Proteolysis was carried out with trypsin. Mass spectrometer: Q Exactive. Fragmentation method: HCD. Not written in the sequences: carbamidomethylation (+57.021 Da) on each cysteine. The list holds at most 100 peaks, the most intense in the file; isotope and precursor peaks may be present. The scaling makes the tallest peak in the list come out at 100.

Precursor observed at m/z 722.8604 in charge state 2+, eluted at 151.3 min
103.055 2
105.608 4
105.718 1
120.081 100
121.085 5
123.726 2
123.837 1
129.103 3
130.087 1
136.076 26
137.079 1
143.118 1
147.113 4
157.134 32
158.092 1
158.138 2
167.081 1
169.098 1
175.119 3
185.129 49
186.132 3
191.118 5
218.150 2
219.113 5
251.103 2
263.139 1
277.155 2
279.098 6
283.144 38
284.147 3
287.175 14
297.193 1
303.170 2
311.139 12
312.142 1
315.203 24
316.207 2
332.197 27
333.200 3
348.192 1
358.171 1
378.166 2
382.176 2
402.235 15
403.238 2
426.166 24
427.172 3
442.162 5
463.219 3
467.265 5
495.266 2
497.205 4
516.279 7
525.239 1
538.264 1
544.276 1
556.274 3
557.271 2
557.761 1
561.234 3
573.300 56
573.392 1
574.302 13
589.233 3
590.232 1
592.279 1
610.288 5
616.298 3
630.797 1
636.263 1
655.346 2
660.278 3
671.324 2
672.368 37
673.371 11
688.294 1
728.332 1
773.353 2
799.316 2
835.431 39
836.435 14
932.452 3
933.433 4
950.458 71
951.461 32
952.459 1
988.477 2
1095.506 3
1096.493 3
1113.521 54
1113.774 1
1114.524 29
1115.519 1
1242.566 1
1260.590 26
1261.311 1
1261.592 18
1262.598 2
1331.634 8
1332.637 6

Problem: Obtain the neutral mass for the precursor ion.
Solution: 1443.706 Da. Working: subtract the proton mass 1.00728 from the m/z, then multiply by 2.

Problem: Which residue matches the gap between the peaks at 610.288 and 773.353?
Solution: Gap 163.065: tyrosine (Y), residue mass 163.063.

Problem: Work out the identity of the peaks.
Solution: immonium F 120.081; y9 950.458; y6 573.300; y10 1113.521; b2 185.129; y8 835.431; internal FY-28 283.144; y7 672.368; a2 157.134; y9 isotope 951.461; y10 isotope 1114.524; b3 332.197; immonium Y 136.076; y11 1260.590; y3 315.203; internal FYD 426.166; y11 isotope 1261.592; y4 402.235; y8 isotope 836.435; y6 isotope 574.302; internal FY 311.139; y7 isotope 673.371; y12 1331.634; y5 516.279; internal YD 279.098; y12 isotope 1332.637; internal AF 219.113; internal AF-28 191.118; immonium F isotope 121.085; b5 610.288; internal YDY 442.162; y1 147.113; y9-17 933.433; internal AFYD 497.205; y9-18 932.452; y1-18 129.103; y10-17 1096.493; b3 isotope 333.200; y6-17 556.274; internal FY-28 isotope 284.147; internal FYDY 589.233; y10-18 1095.506; b2 isotope 186.132; internal FYD isotope 427.172; internal DYV 378.166; internal AFY 382.176; y2 218.150; internal YD-28 251.103; b6 773.353; y7-17 655.346; y11 2nd isotope 1262.598; y3 isotope 316.207; y4 isotope 403.238; a2 isotope 158.138; y10 2nd isotope 1115.519; y1-17 130.087; y3-18 297.193; b5-18 592.279; y9 2nd isotope 952.459; immonium Y isotope 137.079; internal FY isotope 312.142; internal YV 263.139; internal FYDY isotope 590.232; internal VGNS 358.171; y11^2 630.797; internal PA 169.098

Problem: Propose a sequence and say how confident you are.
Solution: LAFYDYVGNSPAK
Reliability: 99%

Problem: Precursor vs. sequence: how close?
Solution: The calculated value is m/z 722.8590, and the resulting error is +1.9 ppm.

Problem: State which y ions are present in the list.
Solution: y1, y2, y3, y4, y5, y6, y7, y8, y9, y10, y11 and y12.

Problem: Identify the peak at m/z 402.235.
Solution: The identity of the m/z 402.235 peak is y4: the last 4 residues (SPAK), charge 1+.